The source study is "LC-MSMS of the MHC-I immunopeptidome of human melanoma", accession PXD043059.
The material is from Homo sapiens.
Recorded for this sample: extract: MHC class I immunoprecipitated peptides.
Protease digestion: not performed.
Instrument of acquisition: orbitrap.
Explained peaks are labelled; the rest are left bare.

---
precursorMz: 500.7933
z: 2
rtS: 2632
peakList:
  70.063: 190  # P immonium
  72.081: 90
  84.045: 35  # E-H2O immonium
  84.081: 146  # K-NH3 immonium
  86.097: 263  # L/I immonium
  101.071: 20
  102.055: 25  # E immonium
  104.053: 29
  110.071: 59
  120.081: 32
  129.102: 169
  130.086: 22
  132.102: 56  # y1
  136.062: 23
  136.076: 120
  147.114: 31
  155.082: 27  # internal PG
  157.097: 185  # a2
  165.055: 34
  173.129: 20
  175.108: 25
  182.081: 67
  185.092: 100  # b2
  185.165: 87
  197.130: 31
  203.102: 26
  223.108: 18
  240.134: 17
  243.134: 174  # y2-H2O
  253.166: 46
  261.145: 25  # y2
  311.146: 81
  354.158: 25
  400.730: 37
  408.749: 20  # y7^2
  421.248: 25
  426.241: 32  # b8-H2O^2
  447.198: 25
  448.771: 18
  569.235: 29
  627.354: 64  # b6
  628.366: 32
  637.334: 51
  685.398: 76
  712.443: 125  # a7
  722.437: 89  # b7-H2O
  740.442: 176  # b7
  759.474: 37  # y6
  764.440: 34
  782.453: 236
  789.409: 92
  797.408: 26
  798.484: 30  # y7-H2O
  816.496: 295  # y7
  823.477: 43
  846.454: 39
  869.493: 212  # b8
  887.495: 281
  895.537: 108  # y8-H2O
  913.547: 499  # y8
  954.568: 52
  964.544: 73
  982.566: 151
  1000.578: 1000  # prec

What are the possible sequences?
SPGTRKIEL
Estimated probability: 99%

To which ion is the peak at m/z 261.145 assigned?
It is y2 at m/z 261.145: the last 2 residues (EL), charge 1+.

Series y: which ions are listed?
y1, y2, y6, y7 and y8.